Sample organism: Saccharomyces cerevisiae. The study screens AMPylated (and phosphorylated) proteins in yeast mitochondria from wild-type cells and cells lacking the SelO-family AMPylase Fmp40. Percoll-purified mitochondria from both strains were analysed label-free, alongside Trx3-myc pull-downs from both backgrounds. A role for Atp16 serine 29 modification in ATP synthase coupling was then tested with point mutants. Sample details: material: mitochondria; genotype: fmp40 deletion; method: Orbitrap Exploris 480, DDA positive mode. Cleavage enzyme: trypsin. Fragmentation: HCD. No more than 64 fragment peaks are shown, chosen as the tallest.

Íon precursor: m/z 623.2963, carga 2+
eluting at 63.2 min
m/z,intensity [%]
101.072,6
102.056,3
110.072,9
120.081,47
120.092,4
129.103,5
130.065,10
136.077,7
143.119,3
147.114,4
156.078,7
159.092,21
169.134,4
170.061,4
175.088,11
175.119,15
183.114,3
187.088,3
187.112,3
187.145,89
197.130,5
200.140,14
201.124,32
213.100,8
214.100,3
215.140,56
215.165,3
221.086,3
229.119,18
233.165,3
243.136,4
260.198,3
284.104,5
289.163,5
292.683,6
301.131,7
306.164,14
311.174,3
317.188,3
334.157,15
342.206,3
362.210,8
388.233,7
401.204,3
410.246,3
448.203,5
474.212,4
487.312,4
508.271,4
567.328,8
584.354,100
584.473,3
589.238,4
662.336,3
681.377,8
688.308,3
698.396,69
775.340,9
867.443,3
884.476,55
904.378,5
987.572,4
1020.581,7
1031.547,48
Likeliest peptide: DLLESVDNFGH
Match confidence: probable
Mods: none | Formula: C54H80N14O20 | Calculated monoisotopic mass: 1244.5673 Da | Precursor error: +8.6 ppm | Explained intensity: 18% | Bonds covered: 8 of 10 | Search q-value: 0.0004 | Source protein: GrpE protein homolog, mitochondrial (MGE1, P38523) | Residues: 120-130 | Species: Saccharomyces cerevisiae | Termini: one end was not made by the enzyme
Peaks accounted for: 102.06 is E immonium, 110.07 is H immonium, 120.08 is F immonium, 156.08 is y1, 201.12 is a2, 213.10 is y2, 214.10 is y2 13C, 229.12 is b2, 342.21 is b3, 474.21 is y4, 589.24 is y5, 688.31 is y6, 775.34 is y7, 904.38 is y8